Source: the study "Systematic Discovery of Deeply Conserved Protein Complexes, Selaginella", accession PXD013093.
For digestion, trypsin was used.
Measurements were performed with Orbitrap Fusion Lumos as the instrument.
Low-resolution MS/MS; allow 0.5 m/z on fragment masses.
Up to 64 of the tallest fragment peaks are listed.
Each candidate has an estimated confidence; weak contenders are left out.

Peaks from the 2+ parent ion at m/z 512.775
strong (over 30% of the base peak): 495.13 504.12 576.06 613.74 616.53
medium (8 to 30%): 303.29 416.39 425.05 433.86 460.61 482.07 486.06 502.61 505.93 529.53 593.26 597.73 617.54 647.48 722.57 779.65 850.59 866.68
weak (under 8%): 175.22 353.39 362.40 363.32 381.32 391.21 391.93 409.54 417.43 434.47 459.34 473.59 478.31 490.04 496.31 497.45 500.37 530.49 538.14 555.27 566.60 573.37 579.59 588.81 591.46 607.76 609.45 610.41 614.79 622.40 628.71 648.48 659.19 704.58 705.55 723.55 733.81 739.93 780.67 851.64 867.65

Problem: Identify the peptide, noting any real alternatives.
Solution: GTSYSLLQR
Confidence: 99%
Runners-up: none

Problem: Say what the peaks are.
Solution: precursor-H2O++ 504.12 | y5+ 616.53 | y7-H2O++ 425.05 | y7+ 866.68 | y3+ 416.39 | y5+ iso1 617.54 | y7++ 433.86 | y6+ 779.65 | y2+ 303.29 | y4+ 529.53 | b8+ 850.59 | b7+ 722.57 | y7+ iso1 867.65 | b6+ 609.45 | b6-H2O+ 591.46 | b7-H2O+ 704.58 | b8+ iso1 851.64 | y6+ iso1 780.67 | b5-H2O+ 478.31 | y1+ 175.22 | y4+ iso1 530.49 | b6+ iso1 610.41 | y3+ iso1 417.43

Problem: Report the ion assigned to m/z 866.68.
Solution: For m/z 866.68, the assignment is y7+: the last 7 residues (SYSLLQR), charge 1+.

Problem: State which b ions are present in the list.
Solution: b6, b7 and b8.